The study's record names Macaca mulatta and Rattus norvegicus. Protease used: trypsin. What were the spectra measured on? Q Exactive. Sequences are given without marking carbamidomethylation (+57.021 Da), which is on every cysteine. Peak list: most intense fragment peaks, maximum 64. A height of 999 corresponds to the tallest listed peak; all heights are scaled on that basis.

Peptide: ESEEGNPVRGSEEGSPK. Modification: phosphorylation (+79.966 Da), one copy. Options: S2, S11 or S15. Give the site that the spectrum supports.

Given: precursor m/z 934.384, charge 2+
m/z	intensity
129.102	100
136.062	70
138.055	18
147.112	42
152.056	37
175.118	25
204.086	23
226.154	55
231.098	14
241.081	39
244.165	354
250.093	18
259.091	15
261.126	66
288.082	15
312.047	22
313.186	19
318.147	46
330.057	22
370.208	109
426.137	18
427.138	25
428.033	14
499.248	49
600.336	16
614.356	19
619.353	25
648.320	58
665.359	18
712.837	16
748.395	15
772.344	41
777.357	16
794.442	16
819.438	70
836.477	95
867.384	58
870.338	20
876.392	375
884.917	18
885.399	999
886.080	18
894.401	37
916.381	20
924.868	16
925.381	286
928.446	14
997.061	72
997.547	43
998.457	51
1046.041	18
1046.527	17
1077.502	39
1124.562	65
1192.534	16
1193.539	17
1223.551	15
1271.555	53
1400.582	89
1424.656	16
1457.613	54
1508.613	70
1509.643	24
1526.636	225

ion(s): b12+ at 1271.555, b13+ at 1400.582 and b14+ at 1457.613 | fits: S15 | does not fit: S11. Take b12+ at 1271.555, b13+ at 1400.582 and b14+ at 1457.613: this evidence fits S15 and not S2. The modification is on S15: ESEEGNPVRGSEEGS[+79.9663]PK.

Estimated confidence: strong
Peaks accounted for: 129.102 [y1-H2O+], 147.112 [y1+], 226.154 [y2-H2O+], 231.098 [int(EE-CO)], 241.081 [int(EE-H2O)], 244.165 [y2+], 259.091 [int(EE)], 313.186 [y3-H3PO4+], 370.208 [y4-H3PO4+], 499.248 [y5-H3PO4+], 648.320 [y13-H3PO4++], 712.837 [y14-H3PO4++], 772.344 [y8-H3PO4+], 777.357 [y15-H3PO4++], 870.338 [y8+], 885.399 [parent-H3PO4++], 925.381 [parent-H2O++], 928.446 [y9-H3PO4+], 998.457 [b9+], 1124.562 [y11-H3PO4+], 1271.555 [b12+], 1400.582 [b13+], 1424.656 [y14-H3PO4+], 1457.613 [b14+], 1526.636 [b15-H3PO4+]